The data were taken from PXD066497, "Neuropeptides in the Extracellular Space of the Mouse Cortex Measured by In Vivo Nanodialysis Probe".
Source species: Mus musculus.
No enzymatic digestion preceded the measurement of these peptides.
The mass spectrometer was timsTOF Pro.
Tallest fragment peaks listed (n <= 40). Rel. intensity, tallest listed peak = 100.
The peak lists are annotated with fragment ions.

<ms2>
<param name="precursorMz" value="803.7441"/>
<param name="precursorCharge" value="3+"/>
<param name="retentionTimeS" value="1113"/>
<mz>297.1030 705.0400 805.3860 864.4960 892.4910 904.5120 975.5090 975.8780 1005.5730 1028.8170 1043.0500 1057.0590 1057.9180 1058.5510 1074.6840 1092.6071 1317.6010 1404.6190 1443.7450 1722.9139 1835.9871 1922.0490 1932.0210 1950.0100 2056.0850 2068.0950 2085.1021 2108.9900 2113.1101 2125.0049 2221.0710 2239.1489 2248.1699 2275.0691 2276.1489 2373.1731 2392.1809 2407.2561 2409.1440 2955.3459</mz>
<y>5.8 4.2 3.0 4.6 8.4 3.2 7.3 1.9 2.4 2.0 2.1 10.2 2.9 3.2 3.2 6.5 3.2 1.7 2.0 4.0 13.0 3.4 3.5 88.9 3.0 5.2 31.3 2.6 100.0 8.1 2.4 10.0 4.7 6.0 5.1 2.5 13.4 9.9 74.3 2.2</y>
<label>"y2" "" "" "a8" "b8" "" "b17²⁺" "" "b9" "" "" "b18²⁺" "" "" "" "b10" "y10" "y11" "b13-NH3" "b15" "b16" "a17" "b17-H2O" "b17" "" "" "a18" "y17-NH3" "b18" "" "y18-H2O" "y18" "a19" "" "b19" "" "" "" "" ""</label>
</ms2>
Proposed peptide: GLLSDRLHISPDRVYINYYD (prob. 90%)
Theoretical neutral mass: 2408.2125 Da
Error: -0.8 ppm
Matched intensity: 68%
From protein: Macrophage migration inhibitory factor (Mif, P34884)
Residues: 82-101
Taxon: Mus musculus
Neutral mass: 2408.210 Da